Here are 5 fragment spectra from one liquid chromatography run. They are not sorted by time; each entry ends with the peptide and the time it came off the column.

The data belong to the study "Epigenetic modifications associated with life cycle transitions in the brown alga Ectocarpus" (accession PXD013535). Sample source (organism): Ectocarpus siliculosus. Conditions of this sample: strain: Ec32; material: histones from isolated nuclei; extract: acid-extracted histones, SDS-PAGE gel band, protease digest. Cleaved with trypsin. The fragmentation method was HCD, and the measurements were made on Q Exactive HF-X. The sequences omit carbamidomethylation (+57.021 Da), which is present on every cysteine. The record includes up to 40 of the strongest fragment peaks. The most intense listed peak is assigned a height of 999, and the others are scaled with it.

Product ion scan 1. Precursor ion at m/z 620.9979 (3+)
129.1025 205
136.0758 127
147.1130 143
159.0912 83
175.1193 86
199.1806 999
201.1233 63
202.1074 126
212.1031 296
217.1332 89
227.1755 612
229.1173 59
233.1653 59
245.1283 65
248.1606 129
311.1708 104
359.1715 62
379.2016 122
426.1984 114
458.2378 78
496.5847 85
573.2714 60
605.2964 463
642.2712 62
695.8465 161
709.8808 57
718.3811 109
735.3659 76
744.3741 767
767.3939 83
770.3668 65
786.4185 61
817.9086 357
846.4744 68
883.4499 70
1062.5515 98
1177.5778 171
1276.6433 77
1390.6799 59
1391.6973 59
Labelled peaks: 147.11 y1, 248.16 y2, 379.20 y3, 605.30 y5, 718.38 y6, 846.47 y7, 1062.55 y9, 1177.58 y10, 1276.64 y11, 1390.68 y12, 695.85 y12^2, 744.37 y13^2, 496.58 y13^3, 817.91 y14^2, 227.18 b2, 129.10 y1-18, 735.37 y13-18^2, 883.45 b8-17, 199.18 a2, 212.10 internal-PN, 217.13 internal-FP-28, 245.13 internal-FP, 311.17 internal-PNV, 359.17 internal-FPN, 426.20 internal-PNVD, 458.24 internal-FPNV, 642.27 internal-PNVDTD
Candidate: LLFPNVDTDKLPEMTK
Conf.: confident
Recorded at 71.2 min

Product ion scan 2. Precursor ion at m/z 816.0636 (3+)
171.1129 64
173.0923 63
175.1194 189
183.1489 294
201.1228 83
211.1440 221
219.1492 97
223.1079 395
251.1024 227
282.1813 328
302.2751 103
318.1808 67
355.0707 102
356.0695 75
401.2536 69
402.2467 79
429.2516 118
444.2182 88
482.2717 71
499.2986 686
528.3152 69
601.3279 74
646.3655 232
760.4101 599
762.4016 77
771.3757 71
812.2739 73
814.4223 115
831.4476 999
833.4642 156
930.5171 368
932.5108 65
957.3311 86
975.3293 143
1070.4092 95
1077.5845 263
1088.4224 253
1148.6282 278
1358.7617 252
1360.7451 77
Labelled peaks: 175.12 y1, 402.25 y4, 499.30 y5, 646.37 y6, 760.41 y7, 831.45 y8, 930.52 y9, 1077.58 y10, 1148.63 y11, 1358.76 y13, 251.10 b2, 812.27 b7, 975.33 b8, 1088.42 b9, 482.27 y5-17, 814.42 y8-17, 957.33 b8-18, 1070.41 b9-18, 223.11 a2, 171.11 internal-VA, 183.15 internal-IP-28, 211.14 internal-IP, 282.18 internal-PIA, 318.18 internal-AFV, 429.25 internal-PIAF, 528.32 internal-PIAFV
Candidate: SYMDEEGYIPIAFVANFPGVAR
Conf.: confident
Recorded at 105.5 min

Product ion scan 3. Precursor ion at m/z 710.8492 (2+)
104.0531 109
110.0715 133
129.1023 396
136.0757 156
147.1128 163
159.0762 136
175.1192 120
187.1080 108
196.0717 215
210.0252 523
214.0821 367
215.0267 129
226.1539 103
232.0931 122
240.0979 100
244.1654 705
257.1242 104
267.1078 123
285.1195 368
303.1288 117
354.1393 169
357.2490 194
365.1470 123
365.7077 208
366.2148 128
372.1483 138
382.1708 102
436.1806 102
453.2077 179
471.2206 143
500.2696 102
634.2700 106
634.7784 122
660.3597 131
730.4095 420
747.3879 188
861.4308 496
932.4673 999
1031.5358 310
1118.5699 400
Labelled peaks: 147.11 y1, 244.17 y2, 357.25 y3, 660.36 y6, 747.39 y7, 861.43 y8, 932.47 y9, 1031.54 y10, 1118.57 y11, 232.09 b3, 303.13 b4, 129.10 y1-18, 226.15 y2-18, 214.08 b3-18, 285.12 b4-18, 372.15 b5-18, 471.22 b6-18, 159.08 internal-SA, 187.11 internal-SV
Candidate: GSSASVANSSSELPK
Conf.: confident
Recorded at 32.2 min

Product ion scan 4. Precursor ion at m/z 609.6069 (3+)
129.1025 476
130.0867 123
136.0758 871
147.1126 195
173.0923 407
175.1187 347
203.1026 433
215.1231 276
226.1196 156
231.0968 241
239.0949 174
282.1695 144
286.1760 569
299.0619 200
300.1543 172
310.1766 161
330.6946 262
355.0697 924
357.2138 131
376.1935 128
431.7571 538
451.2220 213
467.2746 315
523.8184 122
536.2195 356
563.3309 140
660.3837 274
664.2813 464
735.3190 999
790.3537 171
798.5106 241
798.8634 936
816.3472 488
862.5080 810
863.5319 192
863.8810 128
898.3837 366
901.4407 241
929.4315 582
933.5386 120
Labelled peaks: 175.12 y1, 376.19 y3, 536.22 y4, 664.28 y5, 735.32 y6, 898.38 y7, 798.86 y13^2, 231.10 b2, 816.35 b7, 929.43 b8, 790.35 y13-17^2, 203.10 a2, 901.44 a8, 136.08 Imm-Y
Candidate: TEAERDNLYAQCNSR
Conf.: confident
Recorded at 26.6 min

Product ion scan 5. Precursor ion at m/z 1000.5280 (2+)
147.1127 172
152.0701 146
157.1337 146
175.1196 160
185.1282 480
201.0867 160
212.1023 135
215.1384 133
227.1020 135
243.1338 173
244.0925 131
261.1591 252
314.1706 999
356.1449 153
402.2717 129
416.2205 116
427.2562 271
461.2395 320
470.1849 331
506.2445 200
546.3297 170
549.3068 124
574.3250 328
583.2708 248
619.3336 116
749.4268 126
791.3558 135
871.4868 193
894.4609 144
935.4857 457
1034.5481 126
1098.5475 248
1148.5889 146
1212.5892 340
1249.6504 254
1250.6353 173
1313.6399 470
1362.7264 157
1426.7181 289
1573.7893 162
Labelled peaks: 147.11 y1, 402.27 y4, 549.31 y5, 749.43 y7, 935.49 y9, 1098.55 y10, 1212.59 y11, 1313.64 y12, 1426.72 y13, 1573.79 y14, 185.13 b2, 314.17 b3, 427.26 b4, 574.33 b5, 871.49 y9-64, 1034.55 y10-64, 1148.59 y11-64, 1362.73 y13-64, 157.13 a2, 546.33 a5, 201.09 internal-AE, 215.14 internal-LT, 243.13 internal-EL, 261.16 internal-LF, 461.24 internal-AELF
Candidate: IAELFLTNYGESLM(ox)AALK
Conf.: confident
Recorded at 91.9 min